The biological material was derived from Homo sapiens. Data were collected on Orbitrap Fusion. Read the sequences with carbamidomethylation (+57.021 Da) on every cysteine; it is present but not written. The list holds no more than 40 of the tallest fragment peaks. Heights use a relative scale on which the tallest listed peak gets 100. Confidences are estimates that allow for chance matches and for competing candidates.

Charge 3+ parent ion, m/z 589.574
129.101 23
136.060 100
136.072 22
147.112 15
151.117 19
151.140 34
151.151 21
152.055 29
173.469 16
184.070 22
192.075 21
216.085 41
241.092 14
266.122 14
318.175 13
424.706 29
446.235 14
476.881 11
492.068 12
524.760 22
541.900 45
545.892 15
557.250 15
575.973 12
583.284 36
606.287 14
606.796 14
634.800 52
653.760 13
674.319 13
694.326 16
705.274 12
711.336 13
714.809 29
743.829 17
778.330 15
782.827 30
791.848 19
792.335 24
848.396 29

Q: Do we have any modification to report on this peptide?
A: Yes, it has phosphorylation on S2.

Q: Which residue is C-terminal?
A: Lysine (K)

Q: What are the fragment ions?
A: 147.112 = y1 +K | 318.175 = y3 +GN | 446.235 = y4 +Q | 583.284 = y5 +H | 711.336 = y6 +Q | 848.396 = y7 +H | 424.706 = y7^2+ | 524.760 = y9^2+ +SI | 606.287 = y10^2+ +Y | 634.800 = y11^2+ +G | 714.809 = y12^2+ +C | 476.881 = y12^3+ | 129.101 = y1-18 | 694.326 = y6-17 | 184.070 = b2-98 | 241.092 = b3-98 | 136.072 = imm Y | 606.796 = y10^2+ 13C

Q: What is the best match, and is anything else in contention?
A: NS(+79.97)GCGYSIHQHQGNK - 0.99